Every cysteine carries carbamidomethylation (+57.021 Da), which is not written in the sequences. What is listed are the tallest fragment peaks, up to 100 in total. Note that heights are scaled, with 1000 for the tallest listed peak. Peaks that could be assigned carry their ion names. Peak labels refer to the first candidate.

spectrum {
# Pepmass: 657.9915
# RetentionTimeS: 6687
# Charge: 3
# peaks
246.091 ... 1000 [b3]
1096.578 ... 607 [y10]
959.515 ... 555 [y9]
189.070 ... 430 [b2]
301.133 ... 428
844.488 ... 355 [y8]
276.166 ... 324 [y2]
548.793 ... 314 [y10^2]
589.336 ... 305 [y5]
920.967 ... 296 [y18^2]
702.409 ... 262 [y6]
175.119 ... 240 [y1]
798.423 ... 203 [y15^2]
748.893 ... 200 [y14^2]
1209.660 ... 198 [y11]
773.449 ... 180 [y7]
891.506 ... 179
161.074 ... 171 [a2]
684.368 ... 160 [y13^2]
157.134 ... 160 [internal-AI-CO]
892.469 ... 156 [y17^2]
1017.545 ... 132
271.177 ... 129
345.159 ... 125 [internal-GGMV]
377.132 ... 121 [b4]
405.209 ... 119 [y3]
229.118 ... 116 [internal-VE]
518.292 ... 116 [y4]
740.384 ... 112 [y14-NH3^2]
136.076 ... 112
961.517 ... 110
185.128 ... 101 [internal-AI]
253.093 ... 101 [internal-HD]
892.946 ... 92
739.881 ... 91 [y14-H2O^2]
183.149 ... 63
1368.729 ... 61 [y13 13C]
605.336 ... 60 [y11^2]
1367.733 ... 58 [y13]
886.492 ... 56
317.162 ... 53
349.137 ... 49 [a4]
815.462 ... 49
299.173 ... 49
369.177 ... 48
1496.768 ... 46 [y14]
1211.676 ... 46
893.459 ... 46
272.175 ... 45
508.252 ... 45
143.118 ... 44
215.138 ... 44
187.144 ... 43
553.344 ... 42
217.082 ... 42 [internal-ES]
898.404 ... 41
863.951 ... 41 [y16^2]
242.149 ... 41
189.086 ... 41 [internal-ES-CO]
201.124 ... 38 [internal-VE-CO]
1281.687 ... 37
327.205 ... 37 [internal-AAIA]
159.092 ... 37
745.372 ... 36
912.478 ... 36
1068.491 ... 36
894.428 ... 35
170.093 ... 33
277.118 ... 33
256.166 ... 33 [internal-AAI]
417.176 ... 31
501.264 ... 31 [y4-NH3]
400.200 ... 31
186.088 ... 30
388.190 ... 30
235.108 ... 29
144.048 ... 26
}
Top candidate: MGGMVESAIHDAAIALETR [0.99]
Molecular formula: C82H138N24O28S2
Precursor mass error: -1.4 ppm
Intensity explained: 76%
Bonds covered: 17 of 18
Species: Paracoccus denitrificans
Order taken from the database: S7-A8

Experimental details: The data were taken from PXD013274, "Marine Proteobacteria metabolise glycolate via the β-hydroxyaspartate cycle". This sample is of Paracoccus denitrificans PD1222 origin. Conditions of this sample: strain: PD1222; material: cells; time: mid-exponential phase; extract: SDS lysate, tryptic peptides (SP3). Digestion was done with trypsin. Measured on Q Exactive.